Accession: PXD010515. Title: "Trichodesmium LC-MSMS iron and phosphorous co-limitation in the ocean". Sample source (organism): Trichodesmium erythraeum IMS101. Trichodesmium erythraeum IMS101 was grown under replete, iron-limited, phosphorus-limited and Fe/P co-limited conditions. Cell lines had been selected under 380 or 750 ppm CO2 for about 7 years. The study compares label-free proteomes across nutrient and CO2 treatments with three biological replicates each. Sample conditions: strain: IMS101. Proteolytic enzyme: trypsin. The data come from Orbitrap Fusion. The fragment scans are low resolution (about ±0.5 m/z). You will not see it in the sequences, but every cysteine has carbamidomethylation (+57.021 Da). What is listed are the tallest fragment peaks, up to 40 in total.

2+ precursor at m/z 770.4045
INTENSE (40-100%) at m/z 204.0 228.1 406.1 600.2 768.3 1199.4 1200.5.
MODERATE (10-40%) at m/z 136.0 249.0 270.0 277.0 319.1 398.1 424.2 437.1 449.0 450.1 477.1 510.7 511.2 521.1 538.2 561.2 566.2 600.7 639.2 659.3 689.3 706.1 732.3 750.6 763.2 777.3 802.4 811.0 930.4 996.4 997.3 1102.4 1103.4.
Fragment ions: y2 204.0; y3 319.1; y5 561.2; y6 689.3; y7 802.4; y8 930.4; y10 1102.4; y11 1199.4; y11 2+ 600.2; b3 228.1; b6-H2O 477.1; y11 iso1 1200.5
Likeliest peptide: GGLLPGDQIQEIDGK
Probability correct: 99%
Close rivals: -
PTMs: none
Formula: C66H110N18O24
Calculated monoisotopic mass: 1538.7940 Da
Share of listed intensity explained: 42%
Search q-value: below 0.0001
Taxon: Trichodesmium erythraeum
Neutral mass: 1538.794 Da